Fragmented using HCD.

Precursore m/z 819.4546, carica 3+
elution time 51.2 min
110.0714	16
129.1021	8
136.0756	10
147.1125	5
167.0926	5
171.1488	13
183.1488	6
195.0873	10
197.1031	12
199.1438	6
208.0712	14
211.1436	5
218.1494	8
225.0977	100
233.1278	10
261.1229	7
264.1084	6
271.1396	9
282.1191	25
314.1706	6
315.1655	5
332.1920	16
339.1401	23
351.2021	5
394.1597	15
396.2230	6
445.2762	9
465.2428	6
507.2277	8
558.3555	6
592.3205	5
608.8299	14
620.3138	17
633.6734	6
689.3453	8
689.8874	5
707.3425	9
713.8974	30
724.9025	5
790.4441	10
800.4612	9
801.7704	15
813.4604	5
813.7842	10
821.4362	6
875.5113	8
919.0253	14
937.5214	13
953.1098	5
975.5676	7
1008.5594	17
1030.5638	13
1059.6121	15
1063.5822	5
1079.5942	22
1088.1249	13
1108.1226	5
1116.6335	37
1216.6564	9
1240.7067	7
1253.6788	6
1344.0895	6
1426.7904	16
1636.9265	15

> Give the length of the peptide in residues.
A total of 24 residues.

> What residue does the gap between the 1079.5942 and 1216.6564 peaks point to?
Taking the difference yields 137.0622, in agreement with histidine (H), residue mass 137.0589.

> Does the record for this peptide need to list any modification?
None.

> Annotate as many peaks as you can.
147.1125 y1 +K | 218.1494 y2 +A | 332.1920 y3 +N | 445.2762 y4 +L | 558.3555 y5 +L | 800.4612 y7 +NQ | 937.5214 y8 +H | 1008.5594 y9 +A | 1079.5942 y10 +A | 1216.6564 y11 +H | 608.8299 y11^2+ | 1426.7904 y13 +PL | 713.8974 y13^2+ | 1636.9265 y15 +PL | 875.5113 y16^2+ +L | 919.0253 y17^2+ +S | 975.5676 y18^2+ +L | 1059.6121 y20^2+ +PA | 1088.1249 y21^2+ +G | 1116.6335 y22^2+ +G | 790.4441 y23^3+ +H | 225.0977 b2 +SH | 282.1191 b3 +G | 339.1401 b4 +G | 507.2277 b6 +PA | 620.3138 b7 +L | 707.3425 b8 +S | 1030.5638 b11 +LPL | 1240.7067 b13 +PL | 724.9025 b15^2+ +HA | 129.1021 y1-H2O | 315.1655 y3-NH3 | 1108.1226 y22-NH3^2+ | 264.1084 b3-H2O | 197.1031 a2 | 592.3205 a7 | 813.7842 prec-NH3^3+ | 167.0926 internal HG-CO | 183.1488 internal LP-CO | 195.0873 internal HG | 211.1436 internal LP | 110.0714 H immonium

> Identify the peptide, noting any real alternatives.
SHGGPALSLPLPLHAAHNQLLNAK
P(correct): 0.99
Other candidates: none found